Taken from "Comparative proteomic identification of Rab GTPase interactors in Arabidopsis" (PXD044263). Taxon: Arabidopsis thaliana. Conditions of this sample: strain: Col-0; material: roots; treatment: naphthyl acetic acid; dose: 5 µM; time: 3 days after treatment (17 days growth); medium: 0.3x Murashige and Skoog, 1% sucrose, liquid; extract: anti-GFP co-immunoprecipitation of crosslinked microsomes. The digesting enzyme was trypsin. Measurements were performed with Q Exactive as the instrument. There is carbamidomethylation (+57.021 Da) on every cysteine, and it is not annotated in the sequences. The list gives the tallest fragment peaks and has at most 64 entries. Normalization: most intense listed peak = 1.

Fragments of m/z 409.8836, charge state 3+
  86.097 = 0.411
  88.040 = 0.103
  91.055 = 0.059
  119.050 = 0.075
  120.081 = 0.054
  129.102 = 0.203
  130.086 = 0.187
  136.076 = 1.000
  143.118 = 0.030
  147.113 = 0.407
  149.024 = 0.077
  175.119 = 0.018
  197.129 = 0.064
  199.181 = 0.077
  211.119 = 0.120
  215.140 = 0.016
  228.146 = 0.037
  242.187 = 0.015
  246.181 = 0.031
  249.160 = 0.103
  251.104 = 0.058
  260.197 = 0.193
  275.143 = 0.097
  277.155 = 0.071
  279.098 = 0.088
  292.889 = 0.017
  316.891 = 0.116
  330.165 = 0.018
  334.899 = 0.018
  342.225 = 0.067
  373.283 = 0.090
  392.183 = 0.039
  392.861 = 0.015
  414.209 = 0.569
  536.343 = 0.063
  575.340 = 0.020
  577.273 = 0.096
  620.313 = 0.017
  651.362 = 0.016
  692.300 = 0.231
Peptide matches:
1) ARADYDYLIK, 99%
Calculated mass: 1226.6295 Da | Bond coverage: 7 of 9 | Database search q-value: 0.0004 | Residues the ladder does not order: A1-R2, A3-D4
Marked peaks:
mz,ion
147.113,y1
260.197,y2
373.283,y3
536.343,y4
228.146,b2
414.209,b4
577.273,b5
692.300,b6
129.102,y1-H2O
130.086,y1-NH3
242.187,y2-H2O
211.119,b2-NH3
249.160,int(YL-CO)
251.104,int(DY-CO)
277.155,int(YL)
279.098,int(DY)
392.183,int(DYL)
86.097,imm L/I
88.040,imm D
136.076,imm Y